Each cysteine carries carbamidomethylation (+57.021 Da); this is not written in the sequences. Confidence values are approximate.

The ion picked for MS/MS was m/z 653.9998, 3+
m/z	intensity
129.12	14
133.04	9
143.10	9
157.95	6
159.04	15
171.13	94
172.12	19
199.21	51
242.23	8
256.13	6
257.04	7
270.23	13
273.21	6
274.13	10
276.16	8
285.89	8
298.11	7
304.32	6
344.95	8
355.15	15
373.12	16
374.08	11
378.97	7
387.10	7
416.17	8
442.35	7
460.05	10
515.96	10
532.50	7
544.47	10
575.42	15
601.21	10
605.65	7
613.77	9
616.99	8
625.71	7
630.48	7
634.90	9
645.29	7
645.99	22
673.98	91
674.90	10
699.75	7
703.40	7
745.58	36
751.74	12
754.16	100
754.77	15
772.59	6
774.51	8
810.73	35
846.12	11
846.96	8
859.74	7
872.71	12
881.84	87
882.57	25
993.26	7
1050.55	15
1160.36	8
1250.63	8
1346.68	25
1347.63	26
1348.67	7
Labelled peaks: 129.12 (y_1-H2O), 171.13 (a_2), 199.21 (b_2), 242.23 (a_3), 270.23 (b_3), 276.16 (y_2), 304.32 (y_5^2), 355.15 (y_3-H2O), 373.12 (y_3), 442.35 (y_4-H2O), 460.05 (y_4), 613.77 (b_12^2), 625.71 (y_11^2), 673.98 (y_12^2), 754.16 (y_13^2), 810.73 (y_14^2), 846.12 (y_15^2), 881.84 (y_16^2), 1346.68 (y_12), 1347.63 (y_12 M+1)
Top hit: VVAALCPAEGEQKFSPEK [firm, 99%]
Mods: only the fixed ones
Monoisotopic mass: 1958.9772 Da
Error: +0.2 ppm
Cleavages seen: 11 of 17
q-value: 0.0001
Protein's organism: Methylorubrum extorquens
Residues whose order the peaks leave open: A8-Q12, E17-K18

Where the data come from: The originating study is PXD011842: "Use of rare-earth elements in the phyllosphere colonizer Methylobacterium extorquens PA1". Species: Methylorubrum extorquens PA1. Conditions of this sample: strain: PA1; material: bacterial cells; setting: in planta (Arabidopsis thaliana phyllosphere). Proteins were subjected to digestion with trypsin. Mass spectrometer Orbitrap Fusion, fragmentation HCD. MS2 resolution: low (0.5 m/z tolerance).